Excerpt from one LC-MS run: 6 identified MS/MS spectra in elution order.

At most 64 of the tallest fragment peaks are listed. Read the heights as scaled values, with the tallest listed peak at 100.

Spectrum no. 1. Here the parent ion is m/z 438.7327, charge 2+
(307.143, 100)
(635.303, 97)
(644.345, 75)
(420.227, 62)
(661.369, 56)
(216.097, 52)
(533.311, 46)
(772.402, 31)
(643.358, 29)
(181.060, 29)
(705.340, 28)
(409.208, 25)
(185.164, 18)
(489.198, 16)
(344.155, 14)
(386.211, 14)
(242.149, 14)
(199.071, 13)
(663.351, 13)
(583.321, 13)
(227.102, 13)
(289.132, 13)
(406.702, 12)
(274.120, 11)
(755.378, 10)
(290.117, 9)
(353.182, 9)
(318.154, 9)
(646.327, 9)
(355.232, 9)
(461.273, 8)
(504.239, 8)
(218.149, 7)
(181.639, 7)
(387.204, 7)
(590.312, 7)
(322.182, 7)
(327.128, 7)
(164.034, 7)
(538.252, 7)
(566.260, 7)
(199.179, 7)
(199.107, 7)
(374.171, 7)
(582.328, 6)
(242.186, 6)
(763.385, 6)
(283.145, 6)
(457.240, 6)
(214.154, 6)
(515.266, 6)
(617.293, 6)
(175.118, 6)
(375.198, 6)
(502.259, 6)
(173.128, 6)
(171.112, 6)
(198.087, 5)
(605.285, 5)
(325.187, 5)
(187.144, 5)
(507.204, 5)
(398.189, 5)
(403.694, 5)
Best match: SQQLLC(+57.02)K
Confidence: 95%
Alternatives: none
Fragment ions:
ion	m/z
y2	307.143
y5-17	644.345
y3	420.227
y5	661.369
b2	216.097
y4	533.311
y6-17	772.402
b3	344.155
QL internal	242.149
b2-17	199.071
y2-18	289.132
LC(+57.02) internal	274.120
y2-17	290.117
QLL internal	355.232
LLC(+57.02) internal	387.204
b3-17	327.128
b4	457.240
QL-28 internal	214.154
QLLC(+57.02) internal	515.266
b2-18	198.087

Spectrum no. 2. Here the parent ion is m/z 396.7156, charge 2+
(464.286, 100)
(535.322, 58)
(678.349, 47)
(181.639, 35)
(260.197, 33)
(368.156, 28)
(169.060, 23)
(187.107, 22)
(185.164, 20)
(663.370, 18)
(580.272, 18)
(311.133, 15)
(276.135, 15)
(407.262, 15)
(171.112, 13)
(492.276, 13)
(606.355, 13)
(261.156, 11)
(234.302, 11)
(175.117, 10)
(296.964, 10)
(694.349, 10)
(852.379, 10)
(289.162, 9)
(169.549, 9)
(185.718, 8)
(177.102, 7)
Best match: EGAAGFLK
Confidence: 99%
Alternatives: none
Fragment ions:
ion	m/z
y4	464.286
y5	535.322
y2	260.197
b5-18	368.156
b2-18	169.060
y7	663.370
b4-18	311.133
AGF internal	276.135
y3	407.262
y6	606.355
FL internal	261.156

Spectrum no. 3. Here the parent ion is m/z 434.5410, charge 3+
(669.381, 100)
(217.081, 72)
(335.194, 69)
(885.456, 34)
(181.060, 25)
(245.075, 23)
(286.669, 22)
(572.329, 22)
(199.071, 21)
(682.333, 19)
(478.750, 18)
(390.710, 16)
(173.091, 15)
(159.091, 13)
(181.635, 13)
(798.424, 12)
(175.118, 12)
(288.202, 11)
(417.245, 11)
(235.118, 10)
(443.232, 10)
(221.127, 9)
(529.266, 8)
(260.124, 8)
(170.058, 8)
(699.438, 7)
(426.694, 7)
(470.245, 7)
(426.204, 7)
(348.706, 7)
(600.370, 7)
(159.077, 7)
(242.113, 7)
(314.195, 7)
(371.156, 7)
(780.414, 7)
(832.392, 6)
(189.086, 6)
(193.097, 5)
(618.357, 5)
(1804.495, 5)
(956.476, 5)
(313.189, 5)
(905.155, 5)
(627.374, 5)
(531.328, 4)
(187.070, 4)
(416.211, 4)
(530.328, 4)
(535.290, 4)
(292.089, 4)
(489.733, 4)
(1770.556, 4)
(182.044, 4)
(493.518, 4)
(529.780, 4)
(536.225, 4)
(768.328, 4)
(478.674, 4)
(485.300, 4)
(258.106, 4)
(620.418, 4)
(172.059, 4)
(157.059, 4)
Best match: DETASEPHFLR
Confidence: 99%
Alternatives: none
Fragment ions:
ion	m/z
y5	669.381
a2	217.081
y5^2+	335.194
y7	885.456
b2	245.075
y4^2+	286.669
y4	572.329
y8^2+	478.750
y6-18^2+	390.710
TA internal	173.091
y6	798.424
y1	175.118
y2	288.202
PH internal	235.118
y7^2+	443.232
TAS internal	260.124
AS internal	159.077
TAS-18 internal	242.113
y6-18	780.414

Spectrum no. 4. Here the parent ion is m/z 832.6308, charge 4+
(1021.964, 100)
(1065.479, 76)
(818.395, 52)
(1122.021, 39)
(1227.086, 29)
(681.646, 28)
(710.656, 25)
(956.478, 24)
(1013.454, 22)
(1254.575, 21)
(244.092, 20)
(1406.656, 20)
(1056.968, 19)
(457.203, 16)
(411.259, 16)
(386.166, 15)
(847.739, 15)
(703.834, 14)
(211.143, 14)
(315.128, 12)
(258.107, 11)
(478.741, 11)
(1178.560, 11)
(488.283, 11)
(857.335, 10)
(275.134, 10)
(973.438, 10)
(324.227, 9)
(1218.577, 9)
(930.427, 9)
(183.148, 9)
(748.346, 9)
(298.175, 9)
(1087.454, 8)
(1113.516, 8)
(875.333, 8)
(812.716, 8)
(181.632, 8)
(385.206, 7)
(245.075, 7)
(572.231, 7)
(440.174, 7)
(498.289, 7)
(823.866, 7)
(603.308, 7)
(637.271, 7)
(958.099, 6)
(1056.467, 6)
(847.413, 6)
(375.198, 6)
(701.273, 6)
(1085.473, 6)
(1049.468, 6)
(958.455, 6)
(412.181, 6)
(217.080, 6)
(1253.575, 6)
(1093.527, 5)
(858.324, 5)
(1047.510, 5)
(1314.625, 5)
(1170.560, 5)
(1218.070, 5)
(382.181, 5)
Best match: AADQADESSPLLSPSNSNHPSEHPQQDLNNK
Confidence: 99%
Alternatives: none
Fragment ions:
ion	m/z
y18^2+	1021.964
y19^2+	1065.479
y22^3+	818.395
y20^2+	1122.021
y22^2+	1227.086
y18^3+	681.646
y19^3+	710.656
y8	956.478
y18-17^2+	1013.454
DQ internal	244.092
y12	1406.656
y19-17^2+	1056.968
b5	457.203
SPLL internal	411.259
b4	386.166
y12^2+	703.834
PL internal	211.143
ADQ internal	315.128
b3	258.107
y8^2+	478.741
y21^2+	1178.560
y4	488.283
y17^2+	973.438
PLL internal	324.227
y22-17^2+	1218.577
PL-28 internal	183.148
y20^3+	748.346
SPL internal	298.175
y20-17^2+	1113.516
b9	875.333
SSPL internal	385.206
DE internal	245.075
b6	572.231
b5-17	440.174
y5	603.308
PSNSNH internal	637.271
y19-18^2+	1056.467
y23^3+	847.413
y3	375.198
b7	701.273
b11	1085.473
ES internal	217.080
y9	1093.527

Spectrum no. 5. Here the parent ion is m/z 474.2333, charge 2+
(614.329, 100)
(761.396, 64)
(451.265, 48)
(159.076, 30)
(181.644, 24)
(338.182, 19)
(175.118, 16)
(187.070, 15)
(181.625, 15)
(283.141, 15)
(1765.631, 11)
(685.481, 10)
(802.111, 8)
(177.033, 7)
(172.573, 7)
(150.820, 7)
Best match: DAFYLYR
Confidence: 99%
Alternatives: none
Fragment ions:
ion	m/z
y4	614.329
y5	761.396
y3	451.265
a2	159.076
y2	338.182
y1	175.118
b2	187.070

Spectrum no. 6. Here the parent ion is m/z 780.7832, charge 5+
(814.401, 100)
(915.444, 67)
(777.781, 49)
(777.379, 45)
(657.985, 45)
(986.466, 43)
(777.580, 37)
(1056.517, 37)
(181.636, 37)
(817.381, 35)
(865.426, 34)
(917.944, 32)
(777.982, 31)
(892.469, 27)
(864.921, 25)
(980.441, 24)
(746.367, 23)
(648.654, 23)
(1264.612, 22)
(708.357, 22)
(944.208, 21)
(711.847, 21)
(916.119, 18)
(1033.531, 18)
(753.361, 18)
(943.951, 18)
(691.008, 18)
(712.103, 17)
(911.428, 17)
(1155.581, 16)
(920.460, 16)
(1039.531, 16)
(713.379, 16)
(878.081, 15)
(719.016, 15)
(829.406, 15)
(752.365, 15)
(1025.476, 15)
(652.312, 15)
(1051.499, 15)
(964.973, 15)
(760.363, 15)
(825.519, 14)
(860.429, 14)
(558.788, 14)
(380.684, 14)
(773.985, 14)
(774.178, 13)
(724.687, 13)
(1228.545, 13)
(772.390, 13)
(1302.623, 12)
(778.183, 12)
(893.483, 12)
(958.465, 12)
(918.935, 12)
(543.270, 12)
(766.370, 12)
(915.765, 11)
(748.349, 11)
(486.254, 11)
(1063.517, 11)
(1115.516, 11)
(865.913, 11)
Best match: KLEDLNLDDVLNHAEDHVTTPDLGESHLGGEEFLK
Confidence: 90%
Alternatives: none
Fragment ions:
ion	m/z
y15^2+	814.401
y17^2+	915.444
prec-17^5+ 13C2	777.781
prec-17^5+	777.379
b17^3+	657.985
b17^2+	986.466
prec-17^5+ 13C	777.580
b9	1056.517
y16^2+ 13C	865.426
b16^2+	917.944
prec-17^5+ 13C3	777.982
y8	892.469
y16^2+	864.921
y13^2+	708.357
b18^3+	691.008
b10	1155.581
b6	713.379
y24^3+	878.081
y28^3+	1025.476
y18^2+	964.973
b15^2+	860.429
y10^2+	558.788
b19^3+	724.687
y12	1302.623
y15^3+	543.270
y25^3+	915.765
b4	486.254

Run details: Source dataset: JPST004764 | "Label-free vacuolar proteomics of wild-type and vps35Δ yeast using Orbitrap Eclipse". The sample was sourced from Saccharomyces cerevisiae. Sample conditions: strain: BY4741; material: isolated vacuoles; genotype: vps35 deletion; time: stationary phase. Digestion: trypsin. Peptides were fragmented with HCD and the spectra were recorded on Orbitrap Eclipse.